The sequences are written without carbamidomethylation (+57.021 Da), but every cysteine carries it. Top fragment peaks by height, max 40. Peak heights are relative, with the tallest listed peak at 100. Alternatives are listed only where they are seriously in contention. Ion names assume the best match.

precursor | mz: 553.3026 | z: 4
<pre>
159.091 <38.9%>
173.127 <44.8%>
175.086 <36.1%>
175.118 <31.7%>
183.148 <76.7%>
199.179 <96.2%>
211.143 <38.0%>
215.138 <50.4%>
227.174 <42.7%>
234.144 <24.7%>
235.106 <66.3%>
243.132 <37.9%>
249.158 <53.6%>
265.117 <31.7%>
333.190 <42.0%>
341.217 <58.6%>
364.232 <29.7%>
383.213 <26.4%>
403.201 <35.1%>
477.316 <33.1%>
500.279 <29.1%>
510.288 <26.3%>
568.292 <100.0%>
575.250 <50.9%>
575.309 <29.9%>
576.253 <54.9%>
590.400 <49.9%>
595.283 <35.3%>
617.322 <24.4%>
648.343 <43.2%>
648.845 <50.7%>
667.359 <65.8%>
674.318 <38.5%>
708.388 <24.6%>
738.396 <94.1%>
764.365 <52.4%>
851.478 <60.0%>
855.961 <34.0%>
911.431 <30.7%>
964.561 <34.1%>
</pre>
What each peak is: 175.118 is y1 | 383.213 is y3 | 568.292 is y5 | 667.359 is y6 | 738.396 is y7 | 851.478 is y8 | 964.561 is y9 | 855.961 is y16^2 | 173.127 is a2 | 341.217 is int(LAVG)
First choice: LSGELTM(ox)AADKIILAVGQHAR
Reliability: 0.90
PTMs: oxidation on M7
Molecular formula: C95H164N28O30S
Calculated monoisotopic mass: 2209.1889 Da
Bonds covered: 8 of 20
Residues the ladder does not order: L1-L5, T6-I12, G17-Q18, H19-A20

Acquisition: For digestion, trypsin was used. Which instrument and fragmentation? Orbitrap Fusion Lumos and HCD.